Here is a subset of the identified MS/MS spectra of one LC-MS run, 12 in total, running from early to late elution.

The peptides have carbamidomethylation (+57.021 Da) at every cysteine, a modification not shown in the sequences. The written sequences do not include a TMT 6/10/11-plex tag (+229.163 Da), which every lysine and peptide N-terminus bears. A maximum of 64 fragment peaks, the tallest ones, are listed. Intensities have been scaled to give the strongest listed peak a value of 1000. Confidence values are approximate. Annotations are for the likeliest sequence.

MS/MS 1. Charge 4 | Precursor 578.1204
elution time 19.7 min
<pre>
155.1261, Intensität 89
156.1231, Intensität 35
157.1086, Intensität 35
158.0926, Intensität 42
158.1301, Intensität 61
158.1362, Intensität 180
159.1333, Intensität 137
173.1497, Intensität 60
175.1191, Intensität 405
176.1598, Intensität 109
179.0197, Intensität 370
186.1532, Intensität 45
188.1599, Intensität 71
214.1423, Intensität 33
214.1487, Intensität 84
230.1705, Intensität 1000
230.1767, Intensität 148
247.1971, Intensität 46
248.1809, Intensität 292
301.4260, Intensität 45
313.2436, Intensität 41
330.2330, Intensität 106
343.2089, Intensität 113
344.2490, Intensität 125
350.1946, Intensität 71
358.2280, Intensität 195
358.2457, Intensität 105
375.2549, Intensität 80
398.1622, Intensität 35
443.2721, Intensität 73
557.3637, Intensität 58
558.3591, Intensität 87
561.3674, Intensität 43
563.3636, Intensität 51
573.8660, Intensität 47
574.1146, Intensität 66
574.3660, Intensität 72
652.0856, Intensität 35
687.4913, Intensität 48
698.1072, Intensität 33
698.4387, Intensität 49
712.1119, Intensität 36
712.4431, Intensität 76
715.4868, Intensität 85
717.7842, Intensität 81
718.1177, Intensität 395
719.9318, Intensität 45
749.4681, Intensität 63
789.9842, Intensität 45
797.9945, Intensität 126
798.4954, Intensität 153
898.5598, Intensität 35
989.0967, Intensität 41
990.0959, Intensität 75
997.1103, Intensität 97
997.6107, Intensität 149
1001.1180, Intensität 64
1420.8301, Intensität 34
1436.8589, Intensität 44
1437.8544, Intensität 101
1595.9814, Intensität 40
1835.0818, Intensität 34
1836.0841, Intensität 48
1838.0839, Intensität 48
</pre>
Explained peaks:
157.1086,y1-18
158.0926,y1-17
175.1191,y1
230.1705,tag ion
330.2330,a1
343.2089,y3
358.2280,b1
358.2457,b2(2+)
573.8660,p-17(4+)
574.1146,p-17(4+)+i
574.3660,p-17(4+)+2i
687.4913,a2
715.4868,b2
749.4681,y9(2+)
797.9945,y10(2+)
798.4954,y10(2+)+i
What it could be: {"QKPPQKSKQPAR": 0.90}
Elemental formula: C92[13C]16H185N25[15N]4O25
Mass error: +0.4 ppm
Cleavages seen: 5 of 11
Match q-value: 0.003
Protein's organism: Mus musculus
Residues the ladder does not order: P4-Q9, P10-A11

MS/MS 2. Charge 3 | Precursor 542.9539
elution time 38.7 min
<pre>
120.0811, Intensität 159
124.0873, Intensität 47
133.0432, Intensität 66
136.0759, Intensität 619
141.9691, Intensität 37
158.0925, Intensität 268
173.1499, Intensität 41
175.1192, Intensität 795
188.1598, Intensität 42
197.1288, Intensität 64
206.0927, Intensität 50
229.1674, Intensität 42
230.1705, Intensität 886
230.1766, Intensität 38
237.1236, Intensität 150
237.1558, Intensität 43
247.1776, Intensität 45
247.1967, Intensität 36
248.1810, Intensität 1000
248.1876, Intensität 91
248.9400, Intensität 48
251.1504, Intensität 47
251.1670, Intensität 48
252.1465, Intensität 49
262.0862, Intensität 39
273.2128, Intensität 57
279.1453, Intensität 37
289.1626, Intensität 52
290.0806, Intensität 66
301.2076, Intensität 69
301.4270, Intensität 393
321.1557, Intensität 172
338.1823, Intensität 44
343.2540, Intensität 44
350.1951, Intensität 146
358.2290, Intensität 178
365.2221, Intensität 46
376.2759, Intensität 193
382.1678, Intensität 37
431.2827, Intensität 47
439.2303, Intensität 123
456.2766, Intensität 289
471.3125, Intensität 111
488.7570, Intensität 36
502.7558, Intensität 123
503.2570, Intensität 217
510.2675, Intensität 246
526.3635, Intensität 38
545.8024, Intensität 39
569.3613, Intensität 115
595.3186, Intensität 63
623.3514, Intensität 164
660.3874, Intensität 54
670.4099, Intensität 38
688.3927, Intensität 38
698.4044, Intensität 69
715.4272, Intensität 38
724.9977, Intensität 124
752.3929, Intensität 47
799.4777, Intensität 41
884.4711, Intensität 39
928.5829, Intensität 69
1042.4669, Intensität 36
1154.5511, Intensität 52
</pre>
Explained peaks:
133.0432,imm C(cam)
136.0759,imm Y
158.0925,y1-17
175.1192,y1
230.1705,tag ion
237.1558,b2(2+)
321.1557,y2-17
338.1823,y2
439.2303,y3
456.2766,b2-17
502.7558,b6(2+)
510.2675,y4
569.3613,b3-17
623.3514,y5
698.4044,b4-17
715.4272,b4
752.3929,y6
1154.5511,y9
What it could be: {"SRLECEIATYR": 0.99}
Elemental formula: C66[13C]4H116N19[15N]O22S
Mass error: +0.0 ppm
Cleavages seen: 8 of 10
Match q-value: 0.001
Protein's organism: Mus musculus
Residues the ladder does not order: S1-R2, L3-E4

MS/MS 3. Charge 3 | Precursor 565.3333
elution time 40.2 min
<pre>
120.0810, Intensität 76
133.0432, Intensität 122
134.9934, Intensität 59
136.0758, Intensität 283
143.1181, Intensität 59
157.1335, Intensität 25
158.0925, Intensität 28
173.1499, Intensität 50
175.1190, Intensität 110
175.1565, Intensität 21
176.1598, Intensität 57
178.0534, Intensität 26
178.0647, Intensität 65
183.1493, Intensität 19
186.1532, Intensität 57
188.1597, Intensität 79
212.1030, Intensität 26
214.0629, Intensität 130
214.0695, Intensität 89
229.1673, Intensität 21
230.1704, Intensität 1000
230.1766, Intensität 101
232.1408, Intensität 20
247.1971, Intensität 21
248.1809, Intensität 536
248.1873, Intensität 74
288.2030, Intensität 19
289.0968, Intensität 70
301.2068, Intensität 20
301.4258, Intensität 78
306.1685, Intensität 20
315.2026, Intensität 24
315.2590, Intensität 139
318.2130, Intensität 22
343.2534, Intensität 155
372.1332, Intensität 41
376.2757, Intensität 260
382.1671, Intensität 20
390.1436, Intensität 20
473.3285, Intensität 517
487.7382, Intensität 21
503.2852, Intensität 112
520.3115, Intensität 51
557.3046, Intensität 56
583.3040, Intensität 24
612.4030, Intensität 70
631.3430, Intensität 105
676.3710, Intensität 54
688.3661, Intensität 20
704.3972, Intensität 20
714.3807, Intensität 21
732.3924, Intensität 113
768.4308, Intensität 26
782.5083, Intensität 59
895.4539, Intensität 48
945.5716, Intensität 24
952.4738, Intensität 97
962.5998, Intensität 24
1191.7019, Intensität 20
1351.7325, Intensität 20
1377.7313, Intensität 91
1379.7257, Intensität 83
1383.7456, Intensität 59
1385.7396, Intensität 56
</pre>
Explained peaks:
133.0432,imm C(cam)
136.0758,imm Y
230.1704,tag ion
315.2590,a1
343.2534,b1
372.1332,CQT-18 internal
376.2757,y1
390.1436,CQT internal
473.3285,y2
503.2852,b2
612.4030,y3-17
631.3430,b3
676.3710,y9(2+)
704.3972,a4
714.3807,b4-18
732.3924,b4
782.5083,y5-17
895.4539,b5
945.5716,y6-17
952.4738,b6
962.5998,y6
1191.7019,y8
1351.7325,y9
What it could be: {"ICQTYGLRPK": 0.99}
Elemental formula: C70[13C]8H130N18[15N]2O19S
Mass error: +1.8 ppm
Cleavages seen: 8 of 9
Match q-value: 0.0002
Protein's organism: Mus musculus
Residues the ladder does not order: L7-R8

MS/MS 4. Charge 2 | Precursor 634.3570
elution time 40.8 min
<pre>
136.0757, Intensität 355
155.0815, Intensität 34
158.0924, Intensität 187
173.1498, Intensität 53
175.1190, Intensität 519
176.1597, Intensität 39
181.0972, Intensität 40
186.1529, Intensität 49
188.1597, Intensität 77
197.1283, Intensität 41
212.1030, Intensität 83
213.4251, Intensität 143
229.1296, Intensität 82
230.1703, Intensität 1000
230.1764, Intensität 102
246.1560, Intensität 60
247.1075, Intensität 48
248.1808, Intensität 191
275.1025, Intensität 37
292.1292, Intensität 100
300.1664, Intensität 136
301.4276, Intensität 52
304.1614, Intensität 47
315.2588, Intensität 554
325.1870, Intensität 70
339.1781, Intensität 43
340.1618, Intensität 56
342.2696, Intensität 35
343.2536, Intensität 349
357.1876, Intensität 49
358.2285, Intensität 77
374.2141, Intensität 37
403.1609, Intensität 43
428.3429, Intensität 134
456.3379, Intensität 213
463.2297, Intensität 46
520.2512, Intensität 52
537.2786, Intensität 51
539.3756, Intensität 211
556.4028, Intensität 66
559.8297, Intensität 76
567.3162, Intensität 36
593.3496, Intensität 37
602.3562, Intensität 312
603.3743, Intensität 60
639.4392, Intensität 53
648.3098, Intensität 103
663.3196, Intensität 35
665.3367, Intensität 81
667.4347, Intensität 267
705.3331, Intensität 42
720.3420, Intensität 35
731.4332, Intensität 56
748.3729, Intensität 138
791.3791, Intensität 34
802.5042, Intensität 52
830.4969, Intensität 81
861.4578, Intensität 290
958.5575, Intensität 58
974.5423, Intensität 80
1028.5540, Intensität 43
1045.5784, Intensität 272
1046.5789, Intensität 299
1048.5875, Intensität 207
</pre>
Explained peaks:
136.0757,imm Y
158.0924,y1-17
175.1190,y1
229.1296,y2-17
230.1703,tag ion
246.1560,y2
315.2588,a1
343.2536,b1
357.1876,y3-17
374.2141,y3
428.3429,a2
456.3379,b2
463.2297,y7(2+)
520.2512,y4-17
537.2786,y4
539.3756,b3-64
602.3562,p-64(2+)
603.3743,b3
648.3098,y5-17
665.3367,y5
667.4347,b4-64
731.4332,b4
748.3729,y6-64
830.4969,b5-64
861.4578,y7-64
958.5575,b6-64
What it could be: {"ILM(ox)QYQAR": 0.99}
Elemental formula: C53[13C]4H95N14[15N]O15S
Mass error: +2.9 ppm
Cleavages seen: 7 of 7
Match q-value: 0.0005
Protein's organism: Mus musculus
Residues the ladder does not order: none

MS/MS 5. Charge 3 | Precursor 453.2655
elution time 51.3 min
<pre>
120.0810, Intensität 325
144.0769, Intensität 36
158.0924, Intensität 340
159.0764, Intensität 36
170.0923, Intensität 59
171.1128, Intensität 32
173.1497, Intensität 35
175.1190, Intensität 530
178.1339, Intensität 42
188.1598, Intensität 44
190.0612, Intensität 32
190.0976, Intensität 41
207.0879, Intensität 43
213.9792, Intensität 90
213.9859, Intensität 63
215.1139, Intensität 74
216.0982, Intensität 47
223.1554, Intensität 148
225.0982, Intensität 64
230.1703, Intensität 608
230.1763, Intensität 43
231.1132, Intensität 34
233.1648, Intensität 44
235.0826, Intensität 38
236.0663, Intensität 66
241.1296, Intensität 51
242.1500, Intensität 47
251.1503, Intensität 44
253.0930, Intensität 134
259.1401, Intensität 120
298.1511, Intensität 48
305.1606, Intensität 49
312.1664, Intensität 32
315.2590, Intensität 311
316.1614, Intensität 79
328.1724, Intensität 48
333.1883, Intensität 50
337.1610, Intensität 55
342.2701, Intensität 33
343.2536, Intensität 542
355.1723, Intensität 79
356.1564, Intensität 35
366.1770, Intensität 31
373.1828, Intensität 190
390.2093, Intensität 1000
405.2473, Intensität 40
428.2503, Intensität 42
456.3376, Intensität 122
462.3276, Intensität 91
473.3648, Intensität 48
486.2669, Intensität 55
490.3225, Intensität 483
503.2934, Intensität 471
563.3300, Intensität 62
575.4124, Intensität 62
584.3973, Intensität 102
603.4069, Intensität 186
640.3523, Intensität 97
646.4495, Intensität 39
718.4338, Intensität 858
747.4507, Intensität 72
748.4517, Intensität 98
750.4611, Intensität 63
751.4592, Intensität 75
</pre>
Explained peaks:
120.0810,imm F
158.0924,y1-17
159.0764,GT internal
171.1128,IG internal
175.1190,y1
216.0982,GGT internal
223.1554,HI-28 internal
225.0982,DH-28 internal
230.1703,tag ion
251.1503,HI internal
253.0930,DH internal
259.1401,y2-17
312.1664,y6-17(2+)
315.2590,a1
316.1614,y3-17
333.1883,y3
343.2536,b1
366.1770,LDH internal
373.1828,y4-17
390.2093,y4
428.2503,b5(2+)
462.3276,a2
486.2669,y5-17
490.3225,b2
503.2934,y5
575.4124,a3
603.4069,b3
640.3523,y6
718.4338,b4
What it could be: {"IFLDHIGGTR": 0.99}
Elemental formula: C59[13C]4H101N16[15N]O16
Mass error: +2.2 ppm
Cleavages seen: 8 of 9
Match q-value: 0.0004
Protein's organism: Mus musculus
Residues the ladder does not order: G8-T9

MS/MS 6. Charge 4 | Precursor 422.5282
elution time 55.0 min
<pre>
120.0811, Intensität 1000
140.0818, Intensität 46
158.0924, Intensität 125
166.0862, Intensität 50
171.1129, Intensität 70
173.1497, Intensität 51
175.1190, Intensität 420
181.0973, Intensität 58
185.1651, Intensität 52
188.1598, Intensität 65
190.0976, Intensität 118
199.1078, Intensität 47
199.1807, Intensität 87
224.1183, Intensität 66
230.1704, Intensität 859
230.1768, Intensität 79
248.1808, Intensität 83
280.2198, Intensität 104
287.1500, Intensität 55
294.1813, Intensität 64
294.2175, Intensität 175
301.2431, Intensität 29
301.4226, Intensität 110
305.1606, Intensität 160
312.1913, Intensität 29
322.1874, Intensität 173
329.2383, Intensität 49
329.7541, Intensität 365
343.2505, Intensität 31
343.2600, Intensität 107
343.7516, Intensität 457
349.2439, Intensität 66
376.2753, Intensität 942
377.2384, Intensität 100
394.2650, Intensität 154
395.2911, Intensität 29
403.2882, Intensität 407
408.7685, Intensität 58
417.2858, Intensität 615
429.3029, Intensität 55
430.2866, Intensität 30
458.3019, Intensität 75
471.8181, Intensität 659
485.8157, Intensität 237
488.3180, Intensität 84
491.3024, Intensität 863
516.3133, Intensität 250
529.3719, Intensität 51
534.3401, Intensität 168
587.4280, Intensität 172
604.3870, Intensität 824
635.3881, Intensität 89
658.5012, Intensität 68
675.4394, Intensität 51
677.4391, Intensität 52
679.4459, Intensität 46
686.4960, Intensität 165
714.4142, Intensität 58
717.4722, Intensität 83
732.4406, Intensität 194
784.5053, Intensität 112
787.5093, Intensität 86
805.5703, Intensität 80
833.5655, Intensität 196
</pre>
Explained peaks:
120.0811,imm F
230.1704,tag ion
294.1813,y3-17(2+)
294.2175,b1(2+)
343.7516,b2(2+)
376.2753,y1
408.7685,b3-17(2+)
417.2858,b3(2+)
485.8157,b4(2+)
491.3024,y2
587.4280,b1
604.3870,y3
658.5012,a2
686.4960,b2
717.4722,y4
805.5703,a3
833.5655,b3
What it could be: {"KVFHILDK": 0.99}
Elemental formula: C72[13C]12H138N15[15N]3O17
Mass error: +2.1 ppm
Cleavages seen: 7 of 7
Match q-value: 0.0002
Protein's organism: Mus musculus
Residues the ladder does not order: none

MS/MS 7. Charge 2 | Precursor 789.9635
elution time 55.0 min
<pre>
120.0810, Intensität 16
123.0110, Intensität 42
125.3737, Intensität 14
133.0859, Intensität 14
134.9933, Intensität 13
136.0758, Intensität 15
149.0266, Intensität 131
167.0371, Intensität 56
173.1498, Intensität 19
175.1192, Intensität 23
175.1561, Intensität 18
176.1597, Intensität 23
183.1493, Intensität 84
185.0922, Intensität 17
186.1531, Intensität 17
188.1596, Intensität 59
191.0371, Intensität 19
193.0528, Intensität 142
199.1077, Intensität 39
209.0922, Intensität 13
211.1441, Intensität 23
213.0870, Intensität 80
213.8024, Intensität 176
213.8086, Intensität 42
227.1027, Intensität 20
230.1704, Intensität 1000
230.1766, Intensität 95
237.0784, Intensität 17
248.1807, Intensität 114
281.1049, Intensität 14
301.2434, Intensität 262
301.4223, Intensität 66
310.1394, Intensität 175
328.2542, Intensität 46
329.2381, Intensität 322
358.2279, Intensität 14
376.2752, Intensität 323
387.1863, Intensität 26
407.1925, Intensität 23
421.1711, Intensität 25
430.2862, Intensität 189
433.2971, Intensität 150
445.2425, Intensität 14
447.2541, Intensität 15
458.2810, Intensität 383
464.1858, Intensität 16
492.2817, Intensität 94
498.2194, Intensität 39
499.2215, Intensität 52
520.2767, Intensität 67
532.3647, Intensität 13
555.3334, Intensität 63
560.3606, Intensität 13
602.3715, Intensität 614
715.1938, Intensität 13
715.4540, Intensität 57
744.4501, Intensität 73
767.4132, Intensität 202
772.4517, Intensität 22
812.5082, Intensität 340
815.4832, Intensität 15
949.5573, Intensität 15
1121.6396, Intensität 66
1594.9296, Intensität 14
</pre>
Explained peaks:
183.1493,PL-28 internal
185.0922,PD-28 internal
199.1077,EP-28 internal
209.0922,EP-18 internal
211.1441,PL internal
213.0870,PD internal
227.1027,EP internal
230.1704,tag ion
301.2434,a1
310.1394,PPD internal
329.2381,b1
376.2752,y1
407.1925,PPDP internal
430.2862,a2
458.2810,b2
520.2767,PPDPL internal
555.3334,b3
602.3715,y3
715.4540,y4
767.4132,b5
812.5082,y5
1121.6396,y8
What it could be: {"VEPPDPLPEK": 0.99}
Elemental formula: C67[13C]8H121N13[15N]2O21
Mass error: +3.4 ppm
Cleavages seen: 7 of 9
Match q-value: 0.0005
Protein's organism: Mus musculus
Residues the ladder does not order: P4-D5, P8-E9

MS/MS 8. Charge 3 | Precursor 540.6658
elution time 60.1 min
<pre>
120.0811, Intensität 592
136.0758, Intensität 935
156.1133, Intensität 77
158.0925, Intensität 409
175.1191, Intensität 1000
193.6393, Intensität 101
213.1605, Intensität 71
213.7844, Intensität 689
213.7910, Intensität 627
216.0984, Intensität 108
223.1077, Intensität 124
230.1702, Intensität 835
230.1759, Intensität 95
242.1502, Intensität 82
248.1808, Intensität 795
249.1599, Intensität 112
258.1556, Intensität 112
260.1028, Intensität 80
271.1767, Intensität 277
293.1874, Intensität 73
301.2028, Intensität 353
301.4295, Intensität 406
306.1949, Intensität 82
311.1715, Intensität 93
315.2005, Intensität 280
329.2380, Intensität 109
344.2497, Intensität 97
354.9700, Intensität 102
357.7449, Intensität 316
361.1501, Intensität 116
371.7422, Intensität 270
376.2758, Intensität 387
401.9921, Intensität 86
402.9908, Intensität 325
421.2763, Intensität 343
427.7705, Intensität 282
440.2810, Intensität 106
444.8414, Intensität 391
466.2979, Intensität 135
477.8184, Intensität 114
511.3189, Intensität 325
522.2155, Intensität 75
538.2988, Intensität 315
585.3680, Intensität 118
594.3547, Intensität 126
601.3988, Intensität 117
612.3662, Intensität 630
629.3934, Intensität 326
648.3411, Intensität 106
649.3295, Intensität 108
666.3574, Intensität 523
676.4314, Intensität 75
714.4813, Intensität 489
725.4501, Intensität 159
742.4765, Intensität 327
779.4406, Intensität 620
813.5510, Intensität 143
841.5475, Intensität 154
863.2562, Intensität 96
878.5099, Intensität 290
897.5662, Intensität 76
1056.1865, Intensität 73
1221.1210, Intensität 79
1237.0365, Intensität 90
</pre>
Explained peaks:
136.0758,imm Y
158.0925,y1-17
175.1191,y1
193.6393,b1(2+)
213.1605,IV internal
216.0984,QS internal
230.1702,tag ion
242.1502,IQ internal
271.1767,y2-17
306.1949,b4-18(2+)
315.2005,b4(2+)
371.7422,b5(2+)
421.2763,b6(2+)
440.2810,b2-17
477.8184,b7(2+)
511.3189,b3-17
538.2988,y4
585.3680,b9(2+)
601.3988,a4
612.3662,b4-17
629.3934,b4
648.3411,y5-18
649.3295,y5-17
666.3574,y5
714.4813,a5
725.4501,b5-17
742.4765,b5
779.4406,y6
813.5510,a6
841.5475,b6
878.5099,y7
What it could be: {"RAATIVIQSYLR": 0.99}
Elemental formula: C70[13C]4H127N20[15N]O19
Mass error: +2.1 ppm
Cleavages seen: 8 of 11
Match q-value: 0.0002
Protein's organism: Mus musculus
Residues the ladder does not order: A2-T4, Y10-L11

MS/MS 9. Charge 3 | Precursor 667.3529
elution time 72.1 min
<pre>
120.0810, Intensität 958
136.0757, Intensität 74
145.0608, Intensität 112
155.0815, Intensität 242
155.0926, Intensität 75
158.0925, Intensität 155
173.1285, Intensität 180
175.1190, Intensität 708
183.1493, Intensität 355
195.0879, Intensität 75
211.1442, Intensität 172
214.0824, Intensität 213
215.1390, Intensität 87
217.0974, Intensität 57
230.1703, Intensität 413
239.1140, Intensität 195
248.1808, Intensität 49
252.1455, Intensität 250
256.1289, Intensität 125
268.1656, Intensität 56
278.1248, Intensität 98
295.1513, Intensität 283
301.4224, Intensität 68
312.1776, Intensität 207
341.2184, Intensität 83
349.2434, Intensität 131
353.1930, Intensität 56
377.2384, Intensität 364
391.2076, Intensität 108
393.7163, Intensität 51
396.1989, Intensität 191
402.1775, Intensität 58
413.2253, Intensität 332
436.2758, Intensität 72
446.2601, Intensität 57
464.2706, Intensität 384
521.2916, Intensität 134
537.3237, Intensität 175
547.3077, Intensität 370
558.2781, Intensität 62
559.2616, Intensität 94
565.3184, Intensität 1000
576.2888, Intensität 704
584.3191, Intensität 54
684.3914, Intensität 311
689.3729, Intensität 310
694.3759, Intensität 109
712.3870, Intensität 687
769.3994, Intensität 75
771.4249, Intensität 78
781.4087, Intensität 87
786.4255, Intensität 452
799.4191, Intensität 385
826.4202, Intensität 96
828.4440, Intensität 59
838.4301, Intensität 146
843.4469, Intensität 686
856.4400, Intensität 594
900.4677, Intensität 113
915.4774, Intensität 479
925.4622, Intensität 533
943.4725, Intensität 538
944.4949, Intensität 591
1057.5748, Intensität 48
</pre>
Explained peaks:
120.0810,imm F
136.0757,imm Y
145.0608,SG internal
155.0815,GP internal
158.0925,y1-17
175.1190,y1
183.1493,PL-28 internal
211.1442,PL internal
215.1390,IT internal
230.1703,tag ion
239.1140,TH internal
256.1289,TGP internal
268.1656,GPL internal
295.1513,y2-17
312.1776,y2
349.2434,a1
377.2384,b1
393.7163,y6(2+)
396.1989,y3-17
402.1775,YTH internal
413.2253,y3
436.2758,a2
446.2601,b2-18
464.2706,b2
537.3237,a3
547.3077,b3-18
558.2781,y4-18
559.2616,y4-17
565.3184,b3
576.2888,y4
684.3914,a4
689.3729,y5
694.3759,b4-18
712.3870,b4
769.3994,y6-17
771.4249,a5
781.4087,b5-18
786.4255,y6
799.4191,b5
826.4202,y7-17
828.4440,a6
838.4301,b6-18
843.4469,y7
856.4400,b6
915.4774,a7
925.4622,b7-18
943.4725,b7
944.4949,y8
1057.5748,y9
What it could be: {"FSTFSGSITGPLYTHR": 0.99}
Elemental formula: C89[13C]4H139N22[15N]O26
Mass error: +0.1 ppm
Cleavages seen: 15 of 15
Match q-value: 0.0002
Protein's organism: Mus musculus
Residues the ladder does not order: none

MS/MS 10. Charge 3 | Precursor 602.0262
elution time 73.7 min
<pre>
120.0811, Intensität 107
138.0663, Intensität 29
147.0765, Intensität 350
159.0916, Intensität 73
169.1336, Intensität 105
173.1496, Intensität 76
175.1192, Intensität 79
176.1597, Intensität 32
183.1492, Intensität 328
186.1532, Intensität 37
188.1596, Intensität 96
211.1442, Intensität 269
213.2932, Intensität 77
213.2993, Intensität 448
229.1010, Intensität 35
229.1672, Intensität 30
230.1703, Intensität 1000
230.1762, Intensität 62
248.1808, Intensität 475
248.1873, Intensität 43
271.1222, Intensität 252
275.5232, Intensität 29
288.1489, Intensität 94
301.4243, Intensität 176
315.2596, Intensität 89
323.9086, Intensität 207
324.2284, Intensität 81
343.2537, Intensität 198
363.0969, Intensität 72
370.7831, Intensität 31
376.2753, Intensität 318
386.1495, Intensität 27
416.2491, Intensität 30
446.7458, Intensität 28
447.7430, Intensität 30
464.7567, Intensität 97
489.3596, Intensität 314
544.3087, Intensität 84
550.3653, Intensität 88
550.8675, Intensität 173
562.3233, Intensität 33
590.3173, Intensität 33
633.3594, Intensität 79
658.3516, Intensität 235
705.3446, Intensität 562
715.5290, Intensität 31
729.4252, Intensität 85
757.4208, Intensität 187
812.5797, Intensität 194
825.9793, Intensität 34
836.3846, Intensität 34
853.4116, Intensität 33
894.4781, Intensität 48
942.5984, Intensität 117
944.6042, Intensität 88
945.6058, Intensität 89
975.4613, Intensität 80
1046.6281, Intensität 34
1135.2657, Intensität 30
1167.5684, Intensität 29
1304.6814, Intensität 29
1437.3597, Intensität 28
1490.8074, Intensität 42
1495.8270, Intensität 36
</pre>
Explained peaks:
230.1703,tag ion
315.2596,a1
324.2284,PLI internal
343.2537,b1
363.0969,SCD internal
376.2753,y1
489.3596,y2
550.3653,y7(2+)
562.3233,a3
590.3173,b3
658.3516,b9(2+)
705.3446,b4
715.5290,y4
812.5797,y5
836.3846,b5
975.4613,b6-17
What it could be: {"LSCDMRPLILK": 0.99}
Elemental formula: C74[13C]8H144N18[15N]2O20S2
Mass error: +2.8 ppm
Cleavages seen: 8 of 10
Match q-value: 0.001
Protein's organism: Mus musculus
Residues the ladder does not order: S2-C3

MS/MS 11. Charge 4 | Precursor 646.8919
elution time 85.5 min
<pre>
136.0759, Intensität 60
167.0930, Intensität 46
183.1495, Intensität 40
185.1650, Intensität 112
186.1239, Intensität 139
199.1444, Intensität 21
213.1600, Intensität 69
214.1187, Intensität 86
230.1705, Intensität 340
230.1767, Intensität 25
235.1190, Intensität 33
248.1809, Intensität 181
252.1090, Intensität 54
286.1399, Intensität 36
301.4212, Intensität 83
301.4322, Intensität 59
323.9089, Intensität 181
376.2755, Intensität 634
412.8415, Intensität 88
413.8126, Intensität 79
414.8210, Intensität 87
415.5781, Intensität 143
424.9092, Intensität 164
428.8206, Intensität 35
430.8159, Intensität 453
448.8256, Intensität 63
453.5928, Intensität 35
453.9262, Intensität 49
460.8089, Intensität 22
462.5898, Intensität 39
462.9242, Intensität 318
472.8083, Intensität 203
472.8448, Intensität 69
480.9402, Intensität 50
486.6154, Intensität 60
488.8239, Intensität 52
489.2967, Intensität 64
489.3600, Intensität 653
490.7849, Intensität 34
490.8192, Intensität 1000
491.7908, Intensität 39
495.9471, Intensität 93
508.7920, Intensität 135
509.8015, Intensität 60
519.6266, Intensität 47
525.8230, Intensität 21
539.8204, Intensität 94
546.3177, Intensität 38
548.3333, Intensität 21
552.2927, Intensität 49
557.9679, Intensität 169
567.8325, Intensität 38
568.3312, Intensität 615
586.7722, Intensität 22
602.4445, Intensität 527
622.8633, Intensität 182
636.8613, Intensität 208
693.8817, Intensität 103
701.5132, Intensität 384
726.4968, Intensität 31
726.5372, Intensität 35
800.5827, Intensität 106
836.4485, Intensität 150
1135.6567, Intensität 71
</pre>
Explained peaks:
185.1650,LV-28 internal
186.1239,NV-28 internal
199.1444,VV internal
213.1600,LV internal
214.1187,NV internal
230.1705,tag ion
252.1090,HN internal
286.1399,VAD internal
376.2755,y1
424.9092,b8(3+)
448.8256,y6-17(2+)
462.9242,b9(3+)
489.2967,b5(2+)
489.3600,y2
495.9471,b10(3+)
519.6266,b11(3+)
539.8204,b6(2+)
557.9679,b12(3+)
568.3312,b7(2+)
602.4445,y3
636.8613,b8(2+)
693.8817,b9(2+)
701.5132,y4
800.5827,y5
836.4485,b12(2+)
1135.6567,b7
What it could be: {"KGTMTTGHNVADLVVILK": 0.99}
Elemental formula: C107[13C]12H205N26[15N]3O31S
Mass error: -0.2 ppm
Cleavages seen: 13 of 17
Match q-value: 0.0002
Protein's organism: Mus musculus
Residues the ladder does not order: K1-T5

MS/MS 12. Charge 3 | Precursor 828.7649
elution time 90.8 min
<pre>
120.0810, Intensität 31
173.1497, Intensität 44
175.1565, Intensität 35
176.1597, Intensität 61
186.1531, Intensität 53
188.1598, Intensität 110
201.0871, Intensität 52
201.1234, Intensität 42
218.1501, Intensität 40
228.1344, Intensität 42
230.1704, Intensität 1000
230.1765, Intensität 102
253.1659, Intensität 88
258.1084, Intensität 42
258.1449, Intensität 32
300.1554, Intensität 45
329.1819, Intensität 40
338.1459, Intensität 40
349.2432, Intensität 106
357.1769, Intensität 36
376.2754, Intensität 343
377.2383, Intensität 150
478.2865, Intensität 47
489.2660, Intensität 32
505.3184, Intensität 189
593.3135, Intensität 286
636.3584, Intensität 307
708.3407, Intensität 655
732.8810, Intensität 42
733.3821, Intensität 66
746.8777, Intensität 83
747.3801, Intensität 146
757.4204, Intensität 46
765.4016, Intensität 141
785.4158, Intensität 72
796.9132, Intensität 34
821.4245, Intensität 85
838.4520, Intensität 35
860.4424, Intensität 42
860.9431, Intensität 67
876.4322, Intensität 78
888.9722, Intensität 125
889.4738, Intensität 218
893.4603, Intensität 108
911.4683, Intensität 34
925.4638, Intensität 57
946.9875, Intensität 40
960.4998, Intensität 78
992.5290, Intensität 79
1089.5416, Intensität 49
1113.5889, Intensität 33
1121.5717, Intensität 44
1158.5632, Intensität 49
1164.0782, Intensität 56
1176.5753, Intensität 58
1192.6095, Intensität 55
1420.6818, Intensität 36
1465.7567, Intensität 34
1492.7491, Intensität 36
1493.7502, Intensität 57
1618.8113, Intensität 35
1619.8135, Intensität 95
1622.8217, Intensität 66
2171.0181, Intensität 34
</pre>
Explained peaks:
120.0810,imm F
201.0871,AE internal
228.1344,VQ internal
230.1704,tag ion
253.1659,y2(2+)
258.1084,QE internal
258.1449,SVA internal
300.1554,VAE internal
349.2432,a1
357.1769,EVQ internal
376.2754,y1
377.2383,b1
478.2865,b2
489.2660,b6(2+)
505.3184,y2
593.3135,b3
636.3584,y3
708.3407,b4
746.8777,b11(2+)
747.3801,b11(2+)+i
765.4016,y4
821.4245,b5
860.4424,b13(2+)
860.9431,b13(2+)+i
876.4322,y5-17
888.9722,y13(2+)
889.4738,y13(2+)+i
893.4603,y5
960.4998,b6-17
992.5290,y6
1089.5416,b7-17
1121.5717,y7
1176.5753,b8-17
1192.6095,y8
1492.7491,b11
1493.7502,b11+i
What it could be: {"FTDDLRESVAEVQEMEK": 0.99}
Elemental formula: C101[13C]8H176N24[15N]2O37S
Mass error: +4.4 ppm
Cleavages seen: 14 of 16
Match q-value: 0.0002
Protein's organism: Mus musculus
Residues the ladder does not order: E7-V9

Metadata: The material is from Mus musculus. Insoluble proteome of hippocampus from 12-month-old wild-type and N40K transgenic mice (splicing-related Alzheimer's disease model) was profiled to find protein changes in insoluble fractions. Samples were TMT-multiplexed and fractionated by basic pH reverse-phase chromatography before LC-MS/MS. The sample: run type: fraction series; material: hippocampus; time: 12 months of age; extract: RIPA-insoluble fraction (8 M urea, 2% SDS); tmt mix: wild type and N40K transgenic; fraction: 33. Enzymatic digestion was performed using trypsin. Fragment spectra were generated by HCD and measured on Q Exactive HF.